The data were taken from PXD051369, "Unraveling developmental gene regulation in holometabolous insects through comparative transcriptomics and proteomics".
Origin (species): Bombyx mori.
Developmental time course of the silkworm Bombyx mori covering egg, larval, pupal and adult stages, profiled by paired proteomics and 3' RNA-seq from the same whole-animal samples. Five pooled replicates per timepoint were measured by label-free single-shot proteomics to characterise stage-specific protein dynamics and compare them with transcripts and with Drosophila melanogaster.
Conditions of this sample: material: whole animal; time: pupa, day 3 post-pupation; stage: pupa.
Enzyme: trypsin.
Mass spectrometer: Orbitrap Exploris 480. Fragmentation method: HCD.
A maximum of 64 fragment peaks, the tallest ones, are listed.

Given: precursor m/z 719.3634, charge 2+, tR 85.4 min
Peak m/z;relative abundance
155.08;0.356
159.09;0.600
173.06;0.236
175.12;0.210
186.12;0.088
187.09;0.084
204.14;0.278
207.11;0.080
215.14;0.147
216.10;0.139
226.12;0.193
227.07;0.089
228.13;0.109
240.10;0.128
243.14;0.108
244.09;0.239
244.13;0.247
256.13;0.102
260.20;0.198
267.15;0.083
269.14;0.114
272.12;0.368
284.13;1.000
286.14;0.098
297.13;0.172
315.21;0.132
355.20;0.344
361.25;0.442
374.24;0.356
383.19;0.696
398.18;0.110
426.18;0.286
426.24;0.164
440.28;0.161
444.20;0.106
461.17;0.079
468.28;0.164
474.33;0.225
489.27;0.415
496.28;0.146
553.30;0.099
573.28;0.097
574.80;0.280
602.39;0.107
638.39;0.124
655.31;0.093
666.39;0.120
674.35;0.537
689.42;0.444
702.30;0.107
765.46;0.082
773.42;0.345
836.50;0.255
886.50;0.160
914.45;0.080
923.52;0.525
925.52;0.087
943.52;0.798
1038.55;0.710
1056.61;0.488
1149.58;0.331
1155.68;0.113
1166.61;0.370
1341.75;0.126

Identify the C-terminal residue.
Lysine, K.

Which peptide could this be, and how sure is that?
DGVQDSFSQITLK (99%)

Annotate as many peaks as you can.
b2 = 173.06 | a3 = 244.13 | y2 = 260.20 | b3 = 272.12 | y3 = 361.25 | y4 = 474.33 | y10-H2O++ = 574.80 | y5 = 602.39 | y6 = 689.42 | y7 = 836.50 | y8 = 923.52 | y9 = 1038.55 | y10-NH3 = 1149.58 | y10 = 1166.61

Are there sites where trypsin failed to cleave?
Count: 0.

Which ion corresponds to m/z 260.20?
Peak m/z 260.20 -> y2: the last 2 residues (LK), charge 1+.